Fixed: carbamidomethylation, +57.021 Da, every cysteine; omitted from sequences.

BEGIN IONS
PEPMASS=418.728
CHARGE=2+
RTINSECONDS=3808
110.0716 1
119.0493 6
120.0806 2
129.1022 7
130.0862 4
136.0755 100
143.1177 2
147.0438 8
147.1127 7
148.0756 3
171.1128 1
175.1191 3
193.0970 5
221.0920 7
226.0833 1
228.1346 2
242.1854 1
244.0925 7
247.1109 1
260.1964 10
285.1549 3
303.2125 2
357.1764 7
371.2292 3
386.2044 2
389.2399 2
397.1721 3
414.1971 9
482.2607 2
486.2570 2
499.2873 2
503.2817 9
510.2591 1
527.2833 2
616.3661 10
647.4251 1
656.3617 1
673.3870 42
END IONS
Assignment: YGLNELK (confident, 99%)
Theoretical neutral mass: 835.4440 Da
Backbone bonds with an ion: 6 of 6
Protein: ATP-binding cassette sub-family D member 3 (Abcd3, P55096)
Position in protein: 145-151
Taxon: Mus musculus
Residues the ladder does not order: none
Identified fragments:
y1-H2O	129.1022
y1-NH3	130.0862
imm(Y)	136.0755
int(GL-CO)	143.1177
y1	147.1127
int(GL)	171.1128
a2	193.0970
b2	221.0920
int(NE-H2O)	226.0833
int(LN)	228.1346
y2-H2O	242.1854
int(NE)	244.0925
y2	260.1964
int(GLN)	285.1549
int(LNE)	357.1764
y3-H2O	371.2292
y3	389.2399
int(GLNE)	414.1971
y4-NH3	486.2570
y4	503.2817
y5	616.3661
y6-NH3	656.3617
y6	673.3870

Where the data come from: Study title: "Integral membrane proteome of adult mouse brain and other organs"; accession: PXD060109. Organism(s): Mus musculus. The sample: genotype: wild type; material: lung; extract: integral membrane fraction (carbonate-extracted); time: adult. Digestion enzyme: trypsin.